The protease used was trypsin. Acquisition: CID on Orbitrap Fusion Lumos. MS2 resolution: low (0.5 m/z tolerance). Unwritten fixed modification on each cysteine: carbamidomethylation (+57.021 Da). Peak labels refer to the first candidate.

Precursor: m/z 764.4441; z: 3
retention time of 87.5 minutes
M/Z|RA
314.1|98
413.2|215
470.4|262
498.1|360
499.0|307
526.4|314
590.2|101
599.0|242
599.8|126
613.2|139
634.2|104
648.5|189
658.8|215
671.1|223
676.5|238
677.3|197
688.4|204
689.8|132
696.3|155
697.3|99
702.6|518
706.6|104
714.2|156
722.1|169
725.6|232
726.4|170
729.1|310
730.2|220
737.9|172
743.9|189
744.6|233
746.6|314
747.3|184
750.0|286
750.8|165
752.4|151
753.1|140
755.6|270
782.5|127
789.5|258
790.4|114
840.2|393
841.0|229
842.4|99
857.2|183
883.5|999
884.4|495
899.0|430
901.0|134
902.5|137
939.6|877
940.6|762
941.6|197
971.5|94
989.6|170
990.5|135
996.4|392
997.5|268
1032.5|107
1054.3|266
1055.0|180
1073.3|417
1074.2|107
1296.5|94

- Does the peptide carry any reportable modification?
  No, nothing to report.

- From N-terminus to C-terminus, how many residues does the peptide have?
  21 residues in total.

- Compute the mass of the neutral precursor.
  The neutral mass is 2290.310 Da, from (m/z − 1.00728) × 3.

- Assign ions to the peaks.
  883.5 -> y16^2+ | 939.6 -> y8 or b9 | 1073.3 -> b20^2+ | 840.2 -> y15^2+ | 996.4 -> y9 | 526.4 -> b5 | 997.5 -> y9 iso1 | 1054.3 -> y19^2+ | 470.4 -> b9^2+ or y8^2+ | 789.5 -> y14^2+ or b15^2+ | 599.0 -> b11^2+ | 725.6 -> y13^2+ or b14^2+ | 413.2 -> b4 | 648.5 -> b12^2+ | 989.6 -> y18^2+ | 613.2 -> y11^2+ or b6 | 842.4 -> b8 or y7 | 314.1 -> b3

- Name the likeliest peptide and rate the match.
  ALEVLSTKPQEVGPQVIELLK
ID confidence: 0.99
Other candidates: nothing close